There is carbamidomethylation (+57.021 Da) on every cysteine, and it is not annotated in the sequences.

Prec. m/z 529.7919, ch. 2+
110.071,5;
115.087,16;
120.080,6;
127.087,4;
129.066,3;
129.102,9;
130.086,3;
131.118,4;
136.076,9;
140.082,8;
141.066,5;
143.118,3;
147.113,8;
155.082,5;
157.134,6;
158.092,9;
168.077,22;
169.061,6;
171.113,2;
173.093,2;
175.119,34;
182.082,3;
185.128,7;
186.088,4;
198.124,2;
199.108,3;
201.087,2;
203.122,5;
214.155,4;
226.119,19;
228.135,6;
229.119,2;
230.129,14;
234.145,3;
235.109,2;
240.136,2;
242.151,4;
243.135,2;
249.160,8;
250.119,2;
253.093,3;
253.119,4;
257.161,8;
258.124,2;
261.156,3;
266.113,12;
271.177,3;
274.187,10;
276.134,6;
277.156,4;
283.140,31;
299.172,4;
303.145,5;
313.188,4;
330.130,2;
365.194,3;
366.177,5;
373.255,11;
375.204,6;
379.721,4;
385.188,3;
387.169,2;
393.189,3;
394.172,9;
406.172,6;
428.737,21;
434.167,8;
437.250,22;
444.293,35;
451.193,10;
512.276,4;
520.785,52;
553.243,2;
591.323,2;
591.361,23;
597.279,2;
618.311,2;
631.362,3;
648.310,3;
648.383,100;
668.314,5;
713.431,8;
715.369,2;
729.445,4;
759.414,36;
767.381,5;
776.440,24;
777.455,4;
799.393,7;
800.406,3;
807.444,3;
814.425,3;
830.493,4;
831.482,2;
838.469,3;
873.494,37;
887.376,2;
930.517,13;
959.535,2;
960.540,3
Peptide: QGPQGFAVVR
Match confidence: 99%
PTMs: none
Calculated monoisotopic mass: 1057.5669 Da
Bond coverage: 9 of 9
Protein: SUN domain-containing protein 2 (SUN2, Q9UH99)
Protein positions: 605-614
Protein's organism: Homo sapiens
Fragment assignments: 120.080 imm F, 127.087 GP-CO internal, 143.118 AV-CO internal, 155.082 GP internal, 158.092 a_2+, 168.077 b_2-H2O+, 169.061 b_2-NH3+, 171.113 AV internal, 175.119 y_1+, 186.088 b_2+, 198.124 PQ-CO internal, 226.119 PQ internal, 257.161 y_2-NH3+, 266.113 b_3-NH3+, 274.187 y_2+, 276.134 GFA internal, 283.140 b_3+, 373.255 y_3+, 375.204 GFAV internal, 393.189 b_4-H2O+, 394.172 b_4-NH3+, 428.737 y_8-NH3++, 437.250 y_8++, 444.293 y_4+, 451.193 b_5-NH3+, 520.785 p-H2O++, 591.361 y_5+, 597.279 b_6-H2O+, 631.362 y_6-NH3+, 648.383 y_6+, 668.314 b_7-H2O+, 759.414 y_7-NH3+, 767.381 b_8-H2O+, 776.440 y_7+, 873.494 y_8+, 930.517 y_9+

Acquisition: The sample was sourced from Homo sapiens. Experimental condition: clinical group: histologically normal; time: adult; material: CD8+ T cells; extract: SDS-PAGE gel protein fractionation; method: gel fractionation, LTQ Orbitrap Elite; fraction: 10. The spectra were recorded with HCD fragmentation.